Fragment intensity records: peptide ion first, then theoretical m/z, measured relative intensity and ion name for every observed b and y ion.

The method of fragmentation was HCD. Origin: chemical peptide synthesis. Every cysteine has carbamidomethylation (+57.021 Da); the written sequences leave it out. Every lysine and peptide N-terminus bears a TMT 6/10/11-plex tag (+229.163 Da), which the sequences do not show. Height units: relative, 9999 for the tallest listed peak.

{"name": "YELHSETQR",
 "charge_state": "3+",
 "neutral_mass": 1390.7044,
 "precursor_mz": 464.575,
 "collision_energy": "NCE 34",
 "mz_array": [620.300, 522.276, 635.360, 379.183, 757.359, 533.268, 435.725, 175.119, 386.713, 404.225, 430.229, 494.750, 545.274, 303.178, 609.304, 870.443],
 "intensity_array": [9999, 9799, 6000, 5800, 1899, 1700, 1600, 1400, 1300, 1300, 800, 400, 300, 200, 200, 200],
 "ion": ["y_5", "b_2", "b_3", "y_6++", "y_6", "y_4", "y_7++", "y_1", "b_4++", "y_3", "b_5++", "b_6++", "b_7++", "y_2", "b_8++", "y_7"]}

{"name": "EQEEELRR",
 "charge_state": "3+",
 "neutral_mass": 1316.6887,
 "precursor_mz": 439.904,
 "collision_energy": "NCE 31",
 "mz_array": [222.656, 351.698, 175.119, 616.314, 487.271, 287.177, 572.296, 874.399, 745.357, 480.249, 359.213, 331.220, 444.304, 166.114],
 "intensity_array": [9999, 6601, 6098, 5698, 4299, 3999, 3798, 3701, 3501, 2400, 1899, 900, 400, 300],
 "ion": ["y_3++", "y_5++", "y_1", "b_3", "b_2", "y_4++", "b_7++", "b_5", "b_4", "y_7++", "b_1", "y_2", "y_3", "y_2++"]}

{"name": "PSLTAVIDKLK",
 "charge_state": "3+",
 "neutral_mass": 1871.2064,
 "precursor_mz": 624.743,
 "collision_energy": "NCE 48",
 "mz_array": [376.276, 414.255, 423.812, 699.424, 628.387, 489.360, 527.339, 798.492, 1026.603, 846.618, 961.645, 1074.729, 481.326, 911.576, 537.868, 327.223, 587.402, 673.445, 1173.797, 1244.834, 1345.882, 622.921, 729.987],
 "intensity_array": [9999, 6899, 5600, 5097, 4599, 4299, 3798, 3000, 1999, 1800, 1100, 1100, 900, 800, 700, 600, 500, 500, 400, 400, 400, 300, 200],
 "ion": ["y_1", "b_2", "y_3++", "b_5", "b_4", "y_2", "b_3", "b_6", "b_8", "y_3", "y_4", "y_5", "y_4++", "b_7", "y_5++", "b_1", "y_6++", "y_8++", "y_6", "y_7", "y_8", "y_7++", "y_9++"]}

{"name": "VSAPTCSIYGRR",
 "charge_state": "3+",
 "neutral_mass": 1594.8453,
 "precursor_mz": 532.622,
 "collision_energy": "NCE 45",
 "mz_array": [487.308, 416.271, 175.119, 329.239, 685.408, 551.305, 555.280, 276.156, 584.361, 456.229, 634.314, 751.421, 845.439, 932.471, 331.220, 376.214, 388.242, 590.798, 664.389, 911.452, 1012.499, 1109.552, 332.698, 506.753, 711.374],
 "intensity_array": [9999, 5297, 4899, 2099, 1000, 700, 600, 400, 400, 300, 300, 300, 300, 300, 200, 200, 200, 200, 200, 200, 200, 200, 100, 100, 100],
 "ion": ["b_3", "b_2", "y_1", "b_1", "b_5", "y_4", "y_9++", "y_4++", "b_4", "y_7++", "y_11++", "y_6", "b_6", "b_7", "y_2", "y_6++", "y_3", "y_10++", "y_5", "y_7", "y_8", "y_9", "y_5++", "y_8++", "b_11++"]}

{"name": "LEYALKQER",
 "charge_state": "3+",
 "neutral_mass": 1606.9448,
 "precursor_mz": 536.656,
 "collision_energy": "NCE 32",
 "mz_array": [717.424, 175.119, 588.873, 633.356, 652.903, 472.297, 568.835, 706.397, 635.360, 343.254, 451.785, 487.303, 819.481, 1136.662],
 "intensity_array": [9999, 6816, 5908, 3635, 3635, 3181, 3181, 3181, 2273, 1363, 454, 454, 454, 454],
 "ion": ["b_8++", "y_1", "b_6++", "y_8++", "b_7++", "b_2", "y_7++", "b_4", "b_3", "b_1", "y_5++", "y_6++", "b_5", "y_7"]}

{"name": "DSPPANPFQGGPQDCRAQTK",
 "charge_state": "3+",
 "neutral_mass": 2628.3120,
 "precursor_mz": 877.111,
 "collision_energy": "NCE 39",
 "mz_array": [345.197, 432.229, 496.779, 811.415, 376.276, 477.323, 697.372, 992.551, 529.282, 676.419, 605.382, 909.960, 723.870, 1446.732, 626.335, 695.359, 1099.552, 1818.912, 416.764, 666.848, 787.899, 861.433, 1055.536, 1143.068, 1332.689, 1389.711, 1574.791, 908.468, 966.981, 1051.026, 1107.578, 1183.594],
 "intensity_array": [9999, 6298, 4299, 3100, 2300, 1800, 1800, 1500, 1400, 1400, 1000, 800, 500, 500, 300, 300, 300, 300, 200, 200, 200, 200, 200, 200, 200, 200, 200, 100, 100, 100, 100, 100],
 "ion": ["b_1", "b_2", "y_6++", "b_6", "y_1", "y_2", "b_5", "y_6", "b_3", "y_4", "y_3", "y_14++", "y_11++", "y_11", "b_4", "y_10++", "y_18++", "y_14", "y_5++", "y_9++", "y_12++", "y_13++", "b_8", "y_19++", "y_9", "y_10", "y_12", "b_7", "y_15++", "y_17++", "y_7", "b_9"]}

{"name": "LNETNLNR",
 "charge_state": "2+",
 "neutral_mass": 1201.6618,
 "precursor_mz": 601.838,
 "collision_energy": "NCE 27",
 "mz_array": [175.119, 586.340, 617.337, 343.254, 801.430, 860.422, 1028.557, 914.514, 687.387, 457.297, 516.289, 289.162, 746.379, 402.246],
 "intensity_array": [9999, 6699, 6498, 5800, 4199, 3999, 3601, 2900, 1800, 1500, 1000, 900, 800, 600],
 "ion": ["y_1", "b_3", "y_5", "b_1", "b_5", "y_7", "b_7", "b_6", "b_4", "b_2", "y_4", "y_2", "y_6", "y_3"]}

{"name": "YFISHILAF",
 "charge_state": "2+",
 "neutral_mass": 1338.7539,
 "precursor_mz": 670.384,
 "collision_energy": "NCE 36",
 "mz_array": [740.418, 439.242, 877.477, 653.386, 540.302, 495.784, 166.086, 393.234, 237.123, 552.326],
 "intensity_array": [9999, 4399, 2400, 2099, 1200, 1000, 400, 400, 300, 200],
 "ion": ["b_4", "b_5++", "b_5", "b_3", "b_2", "b_6++", "y_1", "b_1", "y_2", "b_7++"]}